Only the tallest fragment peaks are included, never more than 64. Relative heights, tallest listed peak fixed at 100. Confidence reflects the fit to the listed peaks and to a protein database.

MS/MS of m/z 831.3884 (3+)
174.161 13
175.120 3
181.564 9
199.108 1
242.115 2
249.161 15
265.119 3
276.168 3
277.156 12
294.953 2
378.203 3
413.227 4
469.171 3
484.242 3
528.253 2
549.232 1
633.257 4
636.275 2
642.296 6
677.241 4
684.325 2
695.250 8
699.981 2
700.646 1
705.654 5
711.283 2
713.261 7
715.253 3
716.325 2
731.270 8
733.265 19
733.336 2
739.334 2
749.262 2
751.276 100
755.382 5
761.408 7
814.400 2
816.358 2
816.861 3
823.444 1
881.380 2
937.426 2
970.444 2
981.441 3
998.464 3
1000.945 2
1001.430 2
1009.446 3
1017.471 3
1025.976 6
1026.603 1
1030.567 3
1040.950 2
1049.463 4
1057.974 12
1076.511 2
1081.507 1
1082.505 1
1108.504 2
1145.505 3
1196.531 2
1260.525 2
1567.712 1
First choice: IYTPGSLESNK[Acetyl]DM[Oxidation]NELNDHTR
Confidence: very strong, 99%
Other contenders: nothing close
Modified residues: acetylation on K11 and oxidation on M13
Monoisotopic mass: 2491.1285 Da
Error: +5.9 ppm
Matched intensity: 33%
Bonds covered: 14 of 20
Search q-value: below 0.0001
Protein's organism: Saccharomyces cerevisiae
Observed mass: 2491.143 Da
Order not fixed by the main ion series: I1-Y2, G5-S6, L7-E8, S9-K11, N14-E15
What each peak is:
175.12 → y(1)
242.12 → internal PGS
249.16 → a(2)
276.17 → y(2)
277.16 → b(2)
378.20 → b(3)
413.23 → y(3)
484.24 → internal PGSLE
528.25 → y(4)
642.30 → y(5)
705.65 → y(18)^3+
739.33 → b(13)-NH3^2+
755.38 → y(6)
816.36 → y(13)^2+
816.86 → y(13)^2+ isotope
937.43 → y(15)^2+
981.44 → y(8)-NH3
998.46 → y(8)
1000.95 → y(17)-NH3^2+
1009.45 → y(17)^2+
1025.98 → y(18)-CH4SO^2+
1049.46 → y(18)-NH3^2+
1057.97 → y(18)^2+
1081.51 → y(9)-CH4SO
1082.51 → y(9)-CH4SO isotope
1108.50 → y(19)^2+
1145.51 → y(9)
1196.53 → y(10)-CH4SO
1260.53 → y(10)
1567.71 → y(13)-CH4SO

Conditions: Sample source (organism): Saccharomyces cerevisiae. Experimental condition: material: cells; medium: medium lacking leucine and uracil. Proteolysis was carried out with trypsin. Instrument: Orbitrap Eclipse; fragmentation: HCD.